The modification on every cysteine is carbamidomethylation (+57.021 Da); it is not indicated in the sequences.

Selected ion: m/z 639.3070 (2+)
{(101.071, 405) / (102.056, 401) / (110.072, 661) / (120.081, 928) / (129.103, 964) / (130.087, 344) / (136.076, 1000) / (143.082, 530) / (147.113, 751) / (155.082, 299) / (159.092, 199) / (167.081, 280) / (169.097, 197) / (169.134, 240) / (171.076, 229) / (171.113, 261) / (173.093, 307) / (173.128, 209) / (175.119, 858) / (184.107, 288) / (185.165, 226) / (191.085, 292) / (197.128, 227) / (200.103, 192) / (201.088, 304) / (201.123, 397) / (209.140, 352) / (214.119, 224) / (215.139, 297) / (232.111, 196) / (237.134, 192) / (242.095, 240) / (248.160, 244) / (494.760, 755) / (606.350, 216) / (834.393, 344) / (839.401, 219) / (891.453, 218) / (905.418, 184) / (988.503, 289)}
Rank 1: QMLAGALDDDTK
Probability correct: 0.90
Theoretical neutral mass: 1276.5969 Da
Mass error: +2.0 ppm
Matched intensity: 25%
Bond coverage: 4 of 11
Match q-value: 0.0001
Stretches of unproven order: Q1-L3, G5-D10
Annotated peaks: a1 at 101.071, y1-H2O at 129.103, y1-NH3 at 130.087, y1 at 147.113, a2 at 232.111, b2-H2O at 242.095, y2 at 248.160, y8 at 834.393, y9 at 905.418

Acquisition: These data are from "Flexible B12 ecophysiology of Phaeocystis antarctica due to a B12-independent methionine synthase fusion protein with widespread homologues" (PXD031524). Sampled organism(s): Phaeocystis antarctica. The study examines how the Antarctic haptophyte Phaeocystis antarctica responds to a matrix of iron and vitamin B12 conditions, testing whether it requires B12. Cultures were analysed by label-free shotgun proteomics with proteogenomics, which detected a B12-independent methionine synthase fusion protein (MetE-fusion). Enzyme: trypsin. The instrument in this experiment was Q Exactive.